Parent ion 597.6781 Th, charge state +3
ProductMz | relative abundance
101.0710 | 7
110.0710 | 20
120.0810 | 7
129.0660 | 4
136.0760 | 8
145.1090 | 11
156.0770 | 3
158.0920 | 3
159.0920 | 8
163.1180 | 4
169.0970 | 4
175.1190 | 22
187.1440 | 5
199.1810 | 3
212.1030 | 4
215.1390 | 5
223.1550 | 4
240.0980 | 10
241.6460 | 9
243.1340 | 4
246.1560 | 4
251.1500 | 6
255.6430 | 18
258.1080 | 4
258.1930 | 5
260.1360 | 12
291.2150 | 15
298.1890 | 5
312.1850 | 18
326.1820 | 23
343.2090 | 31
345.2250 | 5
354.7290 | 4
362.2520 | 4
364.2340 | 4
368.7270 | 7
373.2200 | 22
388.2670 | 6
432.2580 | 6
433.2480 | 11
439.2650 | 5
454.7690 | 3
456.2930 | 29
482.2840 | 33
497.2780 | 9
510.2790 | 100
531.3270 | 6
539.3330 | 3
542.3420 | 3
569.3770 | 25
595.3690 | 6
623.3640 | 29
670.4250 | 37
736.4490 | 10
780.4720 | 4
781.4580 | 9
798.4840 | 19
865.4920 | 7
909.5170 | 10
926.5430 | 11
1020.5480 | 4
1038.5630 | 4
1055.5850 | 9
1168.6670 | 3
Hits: {"(itraq4)-DIHILEQQTILPAR": "confident"}
Modified residues: an iTRAQ 4-plex tag on the N-terminus; Elemental formula: C77[13C]3H135N22[15N]O23; Monoisotopic mass: 1790.0172 Da; Cleavages seen: 13 of 13; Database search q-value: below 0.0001; Organism: Mus musculus; Precursor neutral mass: 1790.012 Da
Peak identities:
175.1190  y1
246.1560  y2
343.2090  y3
456.2930  y4
569.3770  y5
670.4250  y6
798.4840  y7
926.5430  y8
1055.5850  y9
1168.6670  y10
260.1360  b1
373.2200  b2
510.2790  b3
255.6430  b3^2+
623.3640  b4
312.1850  b4^2+
736.4490  b5
368.7270  b5^2+
865.4920  b6
433.2480  b6^2+
497.2780  b7^2+
158.0920  y1-NH3
326.1820  y3-NH3
439.2650  y4-NH3
780.4720  y7-H2O
781.4580  y7-NH3
909.5170  y8-NH3
454.7690  y8-H2O^2+
1038.5630  y9-NH3
345.2250  a2
482.2840  a3
595.3690  a4
169.0970  int. PA
187.1440  int. TI-CO
215.1390  int. TI
223.1550  int. IH-CO
240.0980  int. EQ-H2O
243.1340  int. LE
251.1500  int. IH
258.1080  int. EQ
364.2340  int. IHI
101.0710  immonium Q
110.0710  immonium H
145.1090  whole tag

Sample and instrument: The sample is from Mus musculus. Recorded for this sample: material: sperm; itraq mix: Cmtm4 knockout and wild type. Digestion of the proteins employed trypsin. The spectra were recorded on Q Exactive.